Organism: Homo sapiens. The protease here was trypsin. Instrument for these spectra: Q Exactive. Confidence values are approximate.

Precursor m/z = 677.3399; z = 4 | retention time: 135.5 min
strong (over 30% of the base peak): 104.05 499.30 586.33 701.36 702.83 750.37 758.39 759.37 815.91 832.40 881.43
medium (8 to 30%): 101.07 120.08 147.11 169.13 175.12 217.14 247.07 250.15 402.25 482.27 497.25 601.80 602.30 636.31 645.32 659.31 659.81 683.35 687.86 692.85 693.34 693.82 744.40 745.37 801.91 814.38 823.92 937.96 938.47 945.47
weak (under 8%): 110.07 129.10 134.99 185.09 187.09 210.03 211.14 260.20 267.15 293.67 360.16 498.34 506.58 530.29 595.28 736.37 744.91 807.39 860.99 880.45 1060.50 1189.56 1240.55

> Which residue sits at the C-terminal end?
R (arginine).

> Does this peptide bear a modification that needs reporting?
No, none to report.

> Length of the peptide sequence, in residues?
Peptide length = 24 residues.

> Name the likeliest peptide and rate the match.
DPGEARPDITHQSLLMLMDSPLNR
Estimated probability: 99%

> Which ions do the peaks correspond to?
Q immonium 101.07; M immonium 104.05; H immonium 110.07; y_1 175.12; a_2 185.09; internal PL 211.14; internal MD 247.07; y_4++ 250.15; y_5++ 293.67; internal LMD 360.16; y_3 402.25; y_4-NH3 482.27; y_4 499.30; b_14+++ 506.58; y_5 586.33; b_11++ 595.28; b_12++ 659.31; y_6-H2O 683.35; b_13-H2O++ 693.82; y_6 701.36; b_13++ 702.83; b_14-H2O++ 750.37; b_14++ 759.37; b_15-NH3++ 807.39; y_7-H2O 814.38; b_15++ 815.91; y_7 832.40; b_16++ 881.43; y_8 945.47; b_11 1189.56

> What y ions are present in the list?
y1, y3, y4, y5, y6, y7 and y8.

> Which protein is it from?
Ribosomal RNA small subunit methyltransferase NEP1 (EMG1, Q92979), residues 79 to 102.

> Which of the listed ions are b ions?
b11, b12, b13, b14, b15 and b16.

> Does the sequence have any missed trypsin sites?
No site was missed.